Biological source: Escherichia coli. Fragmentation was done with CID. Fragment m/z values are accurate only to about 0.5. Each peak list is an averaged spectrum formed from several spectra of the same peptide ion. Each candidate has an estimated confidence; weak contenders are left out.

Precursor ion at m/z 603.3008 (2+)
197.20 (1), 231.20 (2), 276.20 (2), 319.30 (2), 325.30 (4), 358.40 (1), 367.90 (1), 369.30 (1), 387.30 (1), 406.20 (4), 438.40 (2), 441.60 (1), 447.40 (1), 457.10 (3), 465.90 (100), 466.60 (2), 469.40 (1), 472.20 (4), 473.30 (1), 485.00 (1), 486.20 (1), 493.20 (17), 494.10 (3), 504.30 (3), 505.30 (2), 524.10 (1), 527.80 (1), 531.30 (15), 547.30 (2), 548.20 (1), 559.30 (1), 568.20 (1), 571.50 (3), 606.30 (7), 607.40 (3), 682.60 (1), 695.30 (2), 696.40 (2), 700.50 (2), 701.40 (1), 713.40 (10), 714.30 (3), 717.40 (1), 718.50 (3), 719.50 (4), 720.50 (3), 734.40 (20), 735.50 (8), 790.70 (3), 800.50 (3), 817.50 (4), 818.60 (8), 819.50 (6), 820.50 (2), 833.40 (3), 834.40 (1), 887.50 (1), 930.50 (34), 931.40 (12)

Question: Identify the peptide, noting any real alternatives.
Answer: SGMPVQISSGSR (99%)

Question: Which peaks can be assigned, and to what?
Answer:
ion	m/z
y4	406.20
y9 2+	465.90
b5	472.20
b5 13C	473.30
y5	493.20
y5 13C	494.10
y10 2+	531.30
y6	606.30
y6 13C	607.40
b7	713.40
b7 13C	714.30
y7	734.40
y7 13C	735.50
b8	800.50
y8	833.40
y8 13C	834.40
y9	930.50
y9 13C	931.40